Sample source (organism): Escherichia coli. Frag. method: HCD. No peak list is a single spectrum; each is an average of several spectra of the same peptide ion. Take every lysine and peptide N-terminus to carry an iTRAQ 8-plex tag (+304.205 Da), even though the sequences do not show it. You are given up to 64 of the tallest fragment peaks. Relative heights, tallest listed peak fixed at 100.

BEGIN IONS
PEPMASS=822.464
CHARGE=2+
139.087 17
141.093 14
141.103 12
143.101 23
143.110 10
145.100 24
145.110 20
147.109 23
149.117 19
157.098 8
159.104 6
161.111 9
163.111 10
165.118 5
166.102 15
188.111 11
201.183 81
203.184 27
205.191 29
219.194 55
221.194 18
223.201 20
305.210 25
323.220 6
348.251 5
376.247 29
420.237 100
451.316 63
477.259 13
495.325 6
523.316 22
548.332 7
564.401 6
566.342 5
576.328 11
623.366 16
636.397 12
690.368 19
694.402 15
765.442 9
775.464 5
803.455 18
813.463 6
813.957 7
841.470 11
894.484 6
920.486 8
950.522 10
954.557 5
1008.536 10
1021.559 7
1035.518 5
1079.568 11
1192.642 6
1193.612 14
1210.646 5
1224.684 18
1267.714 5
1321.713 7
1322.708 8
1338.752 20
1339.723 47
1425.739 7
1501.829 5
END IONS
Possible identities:
1) N(deam)GVNLFAGDK, 99%
Modifications: deamidation on N1
Elemental formula: C59[13C]14H118N18[15N]2O22
Monoisotopic mass: 1642.9140 Da
Taxon: Escherichia coli
Assignments:
| m/z | ion |
|---|---|
| 305.21 | intact tag |
| 420.24 | b1 |
| 451.32 | y1 |
| 477.26 | b2 |
| 548.33 | a3 |
| 566.34 | y2 |
| 576.33 | b3 |
| 623.37 | y3 |
| 690.37 | b4 |
| 694.40 | y4 |
| 775.46 | a5 |
| 803.46 | b5 |
| 813.46 | p-H2O^2 |
| 813.96 | p-NH3^2 |
| 841.47 | y5 |
| 950.52 | b6 |
| 954.56 | y6 |
| 1021.56 | b7 |
| 1193.61 | b9 |
| 1224.68 | y9 |